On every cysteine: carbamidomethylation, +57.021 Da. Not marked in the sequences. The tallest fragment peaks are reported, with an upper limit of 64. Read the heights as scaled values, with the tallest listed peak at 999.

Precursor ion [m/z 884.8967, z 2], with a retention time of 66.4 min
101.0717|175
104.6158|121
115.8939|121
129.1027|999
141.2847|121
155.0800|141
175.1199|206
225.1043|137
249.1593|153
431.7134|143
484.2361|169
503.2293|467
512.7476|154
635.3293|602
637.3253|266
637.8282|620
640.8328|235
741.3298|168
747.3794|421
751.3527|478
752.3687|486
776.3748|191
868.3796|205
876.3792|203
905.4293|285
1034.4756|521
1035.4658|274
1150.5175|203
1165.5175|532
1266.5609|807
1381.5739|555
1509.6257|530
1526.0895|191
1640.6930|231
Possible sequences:
1. KMQDTMEENSESALR - confident, 99%
Calculated monoisotopic mass: 1767.7767 Da
Matched intensity: 42%
Cleavages seen: 9 of 14
Protein match: Tyrosine-protein phosphatase non-receptor type 2 (PTPN2, P17706)
Residues whose order the peaks leave open: N9-L14
Identified fragments:
| m/z | ion |
|---|---|
| 175.1199 | y1 |
| 776.3748 | y7 |
| 905.4293 | y8 |
| 1034.4756 | y9 |
| 1165.5175 | y10 |
| 1266.5609 | y11 |
| 1381.5739 | y12 |
| 1509.6257 | y13 |
| 1640.6930 | y14 |
| 503.2293 | b4 |
| 876.3792 | p-NH3++ |
| 101.0717 | immonium Q |

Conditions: The sample was sourced from Homo sapiens. Conditions of this sample: material: cultured cells; method: SILAC triplex (light, medium, heavy), Q Exactive HCD DDA; mixed cell types: embryonic stem cells, embryonic stem cell-derived MSC, bone marrow-derived MSC; extract: nuclear protein fraction; fraction: 2. Fragmentation | HCD.